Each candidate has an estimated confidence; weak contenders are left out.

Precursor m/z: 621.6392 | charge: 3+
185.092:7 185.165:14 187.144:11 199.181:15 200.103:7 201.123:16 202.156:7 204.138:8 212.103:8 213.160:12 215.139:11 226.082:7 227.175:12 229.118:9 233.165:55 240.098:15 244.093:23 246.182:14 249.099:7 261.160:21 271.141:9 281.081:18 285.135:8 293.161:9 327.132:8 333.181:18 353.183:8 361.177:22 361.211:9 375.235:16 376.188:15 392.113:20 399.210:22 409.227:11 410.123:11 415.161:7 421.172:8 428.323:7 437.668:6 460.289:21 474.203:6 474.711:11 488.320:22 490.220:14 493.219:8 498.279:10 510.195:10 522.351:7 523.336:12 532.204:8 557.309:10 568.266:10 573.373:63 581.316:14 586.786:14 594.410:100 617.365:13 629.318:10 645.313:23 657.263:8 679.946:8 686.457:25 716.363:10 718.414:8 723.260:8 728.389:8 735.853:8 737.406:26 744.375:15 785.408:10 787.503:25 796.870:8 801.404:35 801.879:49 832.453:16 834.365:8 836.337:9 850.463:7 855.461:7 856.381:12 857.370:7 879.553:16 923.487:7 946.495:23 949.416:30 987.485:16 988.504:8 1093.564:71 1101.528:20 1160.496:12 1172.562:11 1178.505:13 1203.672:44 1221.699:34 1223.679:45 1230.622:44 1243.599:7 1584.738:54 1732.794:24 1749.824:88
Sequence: LFDQEHFNNTEITVR
Reliability: firm
Modified residues: none
Elemental formula: C82H123N23O27
Precursor mass error: -0.1 ppm
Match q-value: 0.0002
Source protein: SAGA complex/NuA4 acetyltransferase complex subunit TRA1 (TRA1, P38811)
Protein's organism: Saccharomyces cerevisiae
Observed mass: 1861.896 Da
Peak annotations: 1749.824 = y14; 1093.564 = y9; 233.165 = a2; 1584.738 = y13-H2O; 801.879 = y13++; 1230.622 = y10; 1732.794 = y14-NH3; 946.495 = y8; 488.320 = y4; 261.160 = b2; 375.235 = y3; 832.453 = y7; 376.188 = b3; 744.375 = y12++; 617.365 = y5; 510.195 = internal DQEH; 735.853 = y12-NH3++; 718.414 = y6

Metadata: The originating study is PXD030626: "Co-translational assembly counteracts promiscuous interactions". The sample comes from Saccharomyces cerevisiae. Experimental condition: material: affinity pull-down eluate. Proteolysis was carried out with trypsin. The instrument used was Orbitrap Fusion Lumos. These are deconvoluted peaks, so an ion of higher charge, the precursor included, can appear at its 1+ m/z.